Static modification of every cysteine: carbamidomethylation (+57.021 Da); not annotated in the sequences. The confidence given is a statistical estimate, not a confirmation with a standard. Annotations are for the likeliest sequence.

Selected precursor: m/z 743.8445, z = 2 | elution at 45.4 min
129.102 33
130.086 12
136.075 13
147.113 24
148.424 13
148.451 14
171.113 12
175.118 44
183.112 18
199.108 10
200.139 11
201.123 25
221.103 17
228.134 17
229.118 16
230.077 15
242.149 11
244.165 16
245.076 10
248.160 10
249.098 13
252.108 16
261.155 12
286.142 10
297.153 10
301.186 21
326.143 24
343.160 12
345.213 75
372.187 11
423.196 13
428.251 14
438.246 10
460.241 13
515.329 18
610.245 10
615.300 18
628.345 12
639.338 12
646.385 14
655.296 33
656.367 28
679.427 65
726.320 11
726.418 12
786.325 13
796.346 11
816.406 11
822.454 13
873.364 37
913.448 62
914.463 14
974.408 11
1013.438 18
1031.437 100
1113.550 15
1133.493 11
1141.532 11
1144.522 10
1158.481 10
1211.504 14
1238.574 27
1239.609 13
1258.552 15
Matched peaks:
ion	m/z
y(1)-H2O	129.10
y(1)-NH3	130.09
y(1)	147.11
a(2)	201.12
int(GGL)	228.13
b(2)	229.12
int(N(deam)GG)	230.08
y(2)	244.17
b(3)	286.14
y(3)	301.19
b(4)	343.16
y(4)	438.25
y(6)	655.30
y(8)	873.36
y(9)	974.41
y(10)	1031.44
y(11)	1144.52
y(13)	1258.55
Proposed sequence: LN(deam)GGLGTSMGCHGPK
Estimated confidence: probable, 95%
PTMs: deamidation on N2
Calculated mass: 1485.6704 Da
Error: +2.7 ppm
Matched intensity: 34%
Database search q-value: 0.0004
Observed mass: 1485.674 Da
Residues whose order the peaks leave open: L1-N2, S8-M9, G10-C11

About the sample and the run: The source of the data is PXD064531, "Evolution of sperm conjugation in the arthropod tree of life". The sample: organism: Cuerna striata; material: spermatostyles (pooled from several males); extract: SDS-PAGE gel slice, in-gel tryptic digest; fraction: gel slice 3. Cleavage enzyme: trypsin. Tandem mass spectra were obtained on Orbitrap Fusion Lumos.